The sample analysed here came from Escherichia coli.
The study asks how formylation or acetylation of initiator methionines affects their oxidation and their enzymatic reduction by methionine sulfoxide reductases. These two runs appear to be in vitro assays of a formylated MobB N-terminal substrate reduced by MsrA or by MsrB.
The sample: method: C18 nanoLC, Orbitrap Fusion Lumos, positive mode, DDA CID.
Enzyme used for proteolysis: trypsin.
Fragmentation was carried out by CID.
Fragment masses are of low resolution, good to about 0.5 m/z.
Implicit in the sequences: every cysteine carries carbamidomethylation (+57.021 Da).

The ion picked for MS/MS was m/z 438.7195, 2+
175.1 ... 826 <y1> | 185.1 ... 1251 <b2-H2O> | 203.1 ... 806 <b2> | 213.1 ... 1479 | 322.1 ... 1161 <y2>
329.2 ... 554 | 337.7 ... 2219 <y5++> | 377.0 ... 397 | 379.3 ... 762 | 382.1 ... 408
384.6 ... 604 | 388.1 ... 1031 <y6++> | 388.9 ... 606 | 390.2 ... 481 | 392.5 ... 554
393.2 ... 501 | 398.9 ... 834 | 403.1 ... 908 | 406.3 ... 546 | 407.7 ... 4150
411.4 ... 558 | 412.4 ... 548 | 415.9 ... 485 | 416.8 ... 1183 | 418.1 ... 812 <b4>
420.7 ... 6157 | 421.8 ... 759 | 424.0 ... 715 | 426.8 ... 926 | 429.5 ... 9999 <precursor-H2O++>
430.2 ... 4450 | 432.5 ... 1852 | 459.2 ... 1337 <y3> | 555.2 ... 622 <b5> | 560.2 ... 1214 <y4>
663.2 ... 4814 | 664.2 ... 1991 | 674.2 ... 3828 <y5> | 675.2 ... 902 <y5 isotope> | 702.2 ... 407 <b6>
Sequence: TTNTHFR, 0.99
Mods: none | Formula: C37H57N13O12 | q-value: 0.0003 | Source protein: Long-chain-fatty-acid--CoA ligase (AU473_19975, A0AAN1AIN5) | Species: Escherichia coli | Measured neutral mass: 875.424 Da | Order not fixed by the main ion series: none